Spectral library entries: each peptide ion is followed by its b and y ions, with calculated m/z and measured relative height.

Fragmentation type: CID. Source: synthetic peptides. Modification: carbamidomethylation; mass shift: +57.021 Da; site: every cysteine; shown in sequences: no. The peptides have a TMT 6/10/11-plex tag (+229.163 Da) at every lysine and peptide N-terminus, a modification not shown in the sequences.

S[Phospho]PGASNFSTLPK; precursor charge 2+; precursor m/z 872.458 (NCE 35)
823.355=100.0 "b6"
1347.747=22.0 "y11"
473.328=21.0 "y2"
774.492=16.0 "y5"
397.169=10.0 "b1"
1122.636=6.0 "y8"
622.280=4.0 "b4"
376.276=3.0 "y1"
586.413=3.0 "y3"
921.561=3.0 "y6"
551.243=2.0 "b3"
674.377=2.0 "y11^2"
687.460=2.0 "y4"
970.423=2.0 "b7"
1035.604=2.0 "y7"
1193.673=2.0 "y9"
1271.587=2.0 "b10"

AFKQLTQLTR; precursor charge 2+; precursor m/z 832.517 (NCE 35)
1489.914=100.0 "b9"
745.461=79.5 "b9^2"
574.366=56.8 "b6^2"
933.592=52.3 "b4"
731.441=50.0 "y6"
805.534=50.0 "b3"
1363.826=50.0 "y9"
1046.676=47.7 "b5"
618.357=45.5 "y5"
682.417=45.5 "y9^2"
859.500=45.5 "y7"
1216.757=36.4 "y8"
1275.782=31.8 "b7"
1147.724=29.5 "b6"
1388.867=29.5 "b8"
301.207=25.0 "b1"
517.309=22.7 "y4"
523.842=20.5 "b5^2"
389.251=18.2 "y3"
448.276=18.2 "b2"
608.882=15.9 "y8^2"
276.167=9.1 "y2"

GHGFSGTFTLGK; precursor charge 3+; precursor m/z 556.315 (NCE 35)
647.429=100.0 "y4"
561.282=81.5 "b9^2"
546.381=77.8 "y3"
617.825=77.8 "b10^2"
646.335=70.4 "b11^2"
437.224=55.6 "b7^2"
628.340=25.9 "b4"
794.497=18.5 "y5"
715.372=14.8 "b5"
873.442=14.8 "b7"
772.394=11.1 "b6"
314.674=7.4 "b4^2"
386.701=7.4 "b6^2"
481.272=7.4 "b3"
1020.510=7.4 "b8"
358.190=3.7 "b5^2"
476.787=3.7 "y7^2"
520.303=3.7 "y8^2"

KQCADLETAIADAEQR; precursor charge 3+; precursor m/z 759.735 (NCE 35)
738.400=100.0 "b9^2"
531.294=80.0 "b5^2"
887.974=70.0 "b12^2"
652.358=49.0 "b7^2"
1061.581=43.0 "b5"
503.257=38.0 "y4"
587.428=29.0 "b1"
702.881=27.0 "b8^2"
689.321=25.0 "y6"
802.405=23.0 "y7"
974.490=23.0 "y9"
1216.617=21.0 "y11"
794.942=19.0 "b10^2"
988.014=17.0 "b14^2"
303.178=14.0 "y2"
830.461=14.0 "b11^2"
873.442=14.0 "y8"
1052.043=13.0 "b15^2"
618.284=8.0 "y5"
923.493=8.0 "b13^2"
1103.533=7.0 "y10"
473.781=6.0 "b4^2"
358.247=5.0 "b2^2"
438.262=5.0 "b3^2"
701.844=4.0 "y13^2"
715.487=4.0 "b2"
487.749=3.0 "y9^2"
946.554=3.0 "b4"
432.220=2.0 "y3"
552.270=2.0 "y10^2"
608.812=2.0 "y11^2"
781.859=2.0 "y14^2"
845.889=2.0 "y15^2"
875.517=2.0 "b3"
1174.665=2.0 "b6"
1303.708=2.0 "b7"
1331.644=2.0 "y12"
666.326=1.0 "y12^2"
1402.681=1.0 "y13"

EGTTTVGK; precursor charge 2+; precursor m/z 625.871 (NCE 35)
433.297=100.0 "y2"
376.276=79.1 "y1"
892.530=58.2 "y7"
818.446=53.5 "b6"
532.366=41.9 "y3"
719.377=39.5 "b5"
359.213=37.2 "b1"
734.461=37.2 "y5"
517.282=32.6 "b3"
618.330=30.2 "b4"
875.467=27.9 "b7"
416.234=25.6 "b2"
317.210=7.0 "y4^2"
835.509=7.0 "y6"
446.769=4.7 "y7^2"
633.413=2.3 "y4"

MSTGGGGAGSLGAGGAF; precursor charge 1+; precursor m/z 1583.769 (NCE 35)
1418.690=100.0 "b16"
1233.609=97.0 "b13"
1162.572=89.0 "b12"
992.467=88.0 "b10"
1105.551=74.0 "b11"
1347.652=72.0 "b15"
848.413=54.0 "b8"
1290.631=52.0 "b14"
777.376=40.0 "b7"
905.435=40.0 "b9"
720.355=24.0 "b6"
663.333=18.0 "b5"
606.312=12.0 "b4"
549.290=8.0 "b3"
1035.485=5.0 "y14"
1223.565=5.0 "y16"
1136.533=4.0 "y15"
448.243=3.0 "b2"
864.421=3.0 "y11"
921.442=3.0 "y12"
978.464=3.0 "y13"
592.309=2.0 "y7"
736.362=2.0 "y9"
679.341=1.0 "y8"

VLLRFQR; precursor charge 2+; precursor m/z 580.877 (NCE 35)
986.635=100.0 "b6"
493.821=57.0 "b6^2"
555.407=44.0 "b3"
329.239=41.0 "b1"
450.246=41.0 "y3"
832.515=38.0 "y6"
442.323=31.0 "b2"
711.508=27.0 "b4"
175.119=25.0 "y1"
356.258=19.0 "b4^2"
719.431=16.0 "y5"
429.792=14.0 "b5^2"
606.347=11.0 "y4"
858.576=11.0 "b5"
303.178=8.0 "y2"
416.761=8.0 "y6^2"

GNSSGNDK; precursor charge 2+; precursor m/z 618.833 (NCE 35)
861.390=100.0 "b7"
376.276=81.0 "y1"
575.299=13.0 "b4"
749.399=11.0 "y5"
836.431=11.0 "y6"
662.367=9.0 "y4"
488.267=8.0 "b3"
401.235=7.0 "b2"
746.363=7.0 "b6"
491.303=5.0 "y2"
287.192=3.0 "b1"
375.203=3.0 "y5^2"
605.346=3.0 "y3"
632.320=3.0 "b5"
950.474=3.0 "y7"
475.741=2.0 "y7^2"

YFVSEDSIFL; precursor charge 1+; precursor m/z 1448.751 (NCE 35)
970.472=100.0 "b6"
1057.504=67.3 "b7"
1170.588=63.6 "b8"
639.370=34.5 "b3"
1317.656=25.5 "b9"
540.302=23.6 "b2"
855.445=21.8 "b5"
726.402=14.6 "b4"

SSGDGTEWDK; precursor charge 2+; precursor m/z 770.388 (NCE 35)
576.283=100.0 "b4"
964.494=89.0 "y6"
1164.501=67.0 "b9"
376.276=64.0 "y1"
677.382=24.0 "y3"
863.394=22.0 "b7"
491.303=8.0 "y2"
1223.574=8.0 "y9"
734.352=7.0 "b6"
806.425=7.0 "y4"
1049.474=6.0 "b8"
1136.542=6.0 "y8"
317.202=5.0 "b1"
404.234=4.0 "b2"
461.256=4.0 "b3"
633.304=4.0 "b5"
907.472=3.0 "y5"
1079.521=3.0 "y7"

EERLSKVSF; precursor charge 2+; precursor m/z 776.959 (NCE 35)
597.856=100.0 "y8^2"
601.369=40.0 "b6^2"
650.903=33.0 "b7^2"
694.419=29.0 "b8^2"
533.335=21.0 "y7^2"
909.561=15.0 "y6"
644.357=11.0 "b3"
488.255=10.0 "b2"
359.213=9.0 "b1"
796.477=9.0 "y5"
1065.662=9.0 "y7"
1194.704=7.0 "y8"
709.445=6.0 "y4"
844.473=3.0 "b5"
757.441=2.0 "b4"
422.740=1.0 "b5^2"

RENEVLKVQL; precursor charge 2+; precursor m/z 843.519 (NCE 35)
777.972=100.0 "b9^2"
664.409=61.0 "b7^2"
713.943=36.0 "b8^2"
758.399=18.0 "b4"
928.639=14.0 "y6"
716.487=12.0 "y4"
970.552=8.0 "b6"
629.357=7.0 "b3"
1171.725=7.0 "y8"
1300.767=7.0 "y9"
386.271=5.0 "b1"
857.468=4.0 "b5"
515.314=3.0 "b2"
650.887=3.0 "y9^2"
1057.682=3.0 "y7"
1327.810=2.0 "b7"
1426.878=2.0 "b8"
586.366=1.0 "y8^2"

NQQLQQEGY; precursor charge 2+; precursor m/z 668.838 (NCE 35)
841.473=100.0 "b5"
713.414=56.5 "b4"
969.531=47.8 "b6"
624.262=43.5 "y5"
496.204=39.1 "y4"
993.464=30.4 "y8"
600.330=21.7 "b3"
368.145=13.0 "y3"
737.346=13.0 "y6"
1098.574=13.0 "b7"
344.213=8.7 "b1"
239.103=4.3 "y2"
472.272=4.3 "b2"
865.405=4.3 "y7"